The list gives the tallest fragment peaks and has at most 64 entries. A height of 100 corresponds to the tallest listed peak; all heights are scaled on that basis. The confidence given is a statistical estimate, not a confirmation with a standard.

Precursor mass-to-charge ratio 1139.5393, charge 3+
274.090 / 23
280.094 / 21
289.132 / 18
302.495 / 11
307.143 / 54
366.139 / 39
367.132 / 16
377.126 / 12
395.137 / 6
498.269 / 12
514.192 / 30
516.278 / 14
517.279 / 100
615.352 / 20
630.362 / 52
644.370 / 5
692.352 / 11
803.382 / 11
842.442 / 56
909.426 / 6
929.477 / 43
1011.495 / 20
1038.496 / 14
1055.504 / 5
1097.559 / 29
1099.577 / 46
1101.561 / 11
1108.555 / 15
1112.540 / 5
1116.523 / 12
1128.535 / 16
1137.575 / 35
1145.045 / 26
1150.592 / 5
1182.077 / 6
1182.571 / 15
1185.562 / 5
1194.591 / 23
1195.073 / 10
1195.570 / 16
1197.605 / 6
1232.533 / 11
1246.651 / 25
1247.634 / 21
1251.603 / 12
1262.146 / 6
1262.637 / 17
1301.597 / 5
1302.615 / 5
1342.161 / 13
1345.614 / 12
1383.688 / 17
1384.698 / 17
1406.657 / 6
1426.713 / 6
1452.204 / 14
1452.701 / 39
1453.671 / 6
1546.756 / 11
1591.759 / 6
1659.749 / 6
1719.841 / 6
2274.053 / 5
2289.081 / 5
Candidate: FSC[Trioxidation]KPGFTIVGPNSVQC[Carbamidomethyl]YHFGLSPDLPIC[Carbamidomethyl]K
Assignment confidence: outside chance, 35%
Other contenders: another sequence or form (favoured, 65%)
What each peak is: int(C[Trioxidation]K) 280.09; y2-H2O 289.13; y2 307.14; b4 514.19; int(PGFTI) 516.28; y4 517.28; int(PGFTIV) 615.35; y5 630.36; y12(2+) 692.35; y7 842.44; y15-NH3(2+) 909.43; y8 929.48; y10 1099.58; y19(2+) 1116.52; b10 1128.54; y20(2+) 1145.05; b11 1185.56; y21(2+) 1194.59; y11 1246.65; y12 1383.69; y12 isotope 1384.70; y26(2+) 1452.20; y26(2+) isotope 1452.70; y13 1546.76; y28(2+) 1591.76; y20 2289.08

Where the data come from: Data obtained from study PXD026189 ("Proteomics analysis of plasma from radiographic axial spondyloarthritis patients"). The sample was obtained from Homo sapiens. Experimental condition: material: depleted plasma; treatment: adalimumab; clinical group: axial spondyloarthritis, responder. The proteins underwent trypsin digestion. Instrument: Q Exactive HF.